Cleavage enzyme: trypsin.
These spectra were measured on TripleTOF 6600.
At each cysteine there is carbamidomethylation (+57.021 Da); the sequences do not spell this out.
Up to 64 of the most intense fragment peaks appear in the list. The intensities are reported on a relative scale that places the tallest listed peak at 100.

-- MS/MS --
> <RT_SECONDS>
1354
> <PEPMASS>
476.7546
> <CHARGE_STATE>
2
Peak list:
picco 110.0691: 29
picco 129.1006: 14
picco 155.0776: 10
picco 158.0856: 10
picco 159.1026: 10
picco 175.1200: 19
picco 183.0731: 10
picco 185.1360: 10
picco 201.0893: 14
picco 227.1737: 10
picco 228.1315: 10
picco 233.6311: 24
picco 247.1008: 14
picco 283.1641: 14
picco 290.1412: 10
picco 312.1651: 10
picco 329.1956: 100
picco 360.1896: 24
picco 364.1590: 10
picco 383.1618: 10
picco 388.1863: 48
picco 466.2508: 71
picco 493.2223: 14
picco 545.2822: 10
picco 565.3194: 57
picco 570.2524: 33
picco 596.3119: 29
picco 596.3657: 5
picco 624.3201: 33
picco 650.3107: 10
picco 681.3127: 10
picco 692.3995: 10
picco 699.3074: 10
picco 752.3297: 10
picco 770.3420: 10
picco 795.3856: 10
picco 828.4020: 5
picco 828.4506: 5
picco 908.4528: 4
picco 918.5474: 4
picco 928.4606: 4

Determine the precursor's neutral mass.
951.495 Da, i.e. (m/z − 1.00728) × 2.

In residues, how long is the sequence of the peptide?
8 residues in total.

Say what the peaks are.
110.0691 imm H
175.1200 y1
233.6311 y4++
283.1641 y5++
312.1651 y3-NH3
329.1956 y3
360.1896 a3
388.1863 b3
466.2508 y4
565.3194 y5
624.3201 b5

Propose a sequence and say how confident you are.
1. (-17.03)-QYIVHPGR	90%

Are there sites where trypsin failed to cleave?
Zero missed sites.

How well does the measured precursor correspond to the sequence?
Error +2.1 ppm vs. calculated m/z 476.7536.

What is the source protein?
50S ribosomal protein L21, chloroplastic (LOC101492532, A0A1S2Y013), residues 112 to 119.

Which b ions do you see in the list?
b3 and b5.